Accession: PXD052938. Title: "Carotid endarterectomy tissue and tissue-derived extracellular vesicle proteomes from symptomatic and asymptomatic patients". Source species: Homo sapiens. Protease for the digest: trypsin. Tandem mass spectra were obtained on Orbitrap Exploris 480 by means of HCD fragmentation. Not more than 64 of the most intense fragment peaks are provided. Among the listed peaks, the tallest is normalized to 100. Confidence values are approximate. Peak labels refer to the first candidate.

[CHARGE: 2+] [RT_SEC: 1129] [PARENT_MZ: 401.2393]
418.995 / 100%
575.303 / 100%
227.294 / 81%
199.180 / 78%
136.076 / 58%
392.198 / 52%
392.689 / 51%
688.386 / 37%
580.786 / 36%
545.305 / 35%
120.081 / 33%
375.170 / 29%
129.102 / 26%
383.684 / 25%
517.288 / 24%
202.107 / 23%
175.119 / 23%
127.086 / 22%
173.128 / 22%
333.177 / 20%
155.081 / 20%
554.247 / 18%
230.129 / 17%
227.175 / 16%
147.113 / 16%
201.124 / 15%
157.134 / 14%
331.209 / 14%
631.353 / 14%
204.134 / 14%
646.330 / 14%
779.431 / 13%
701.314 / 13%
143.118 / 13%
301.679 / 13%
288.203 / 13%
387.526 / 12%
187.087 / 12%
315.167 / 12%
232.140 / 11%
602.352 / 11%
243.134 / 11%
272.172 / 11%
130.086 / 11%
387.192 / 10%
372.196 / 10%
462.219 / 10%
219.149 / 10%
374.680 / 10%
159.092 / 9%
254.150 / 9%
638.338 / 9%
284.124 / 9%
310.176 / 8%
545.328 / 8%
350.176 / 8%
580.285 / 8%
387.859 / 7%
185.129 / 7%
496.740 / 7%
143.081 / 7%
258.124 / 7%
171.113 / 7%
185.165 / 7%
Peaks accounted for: 129.102 = y1-H2O | 130.086 = y1-NH3 | 147.113 = y1 | 199.180 = a2 | 204.134 = y2 | 227.175 = b2 | 315.167 = y3-H2O | 333.177 = y3 | 462.219 = y4 | 575.303 = y5 | 688.386 = y6
Call: IILEEGK
Match confidence: 0.98
Modifications: none
Theoretical neutral mass: 800.4644 Da
Precursor mass error: -0.4 ppm
Intensity explained: 25%
Bonds covered: 6 of 6
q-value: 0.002
Source protein: Cofilin-1 (CFL1, P23528)
Precursor neutral mass: 800.464 Da
Specificity: one end was not made by the enzyme
Residues whose order the peaks leave open: none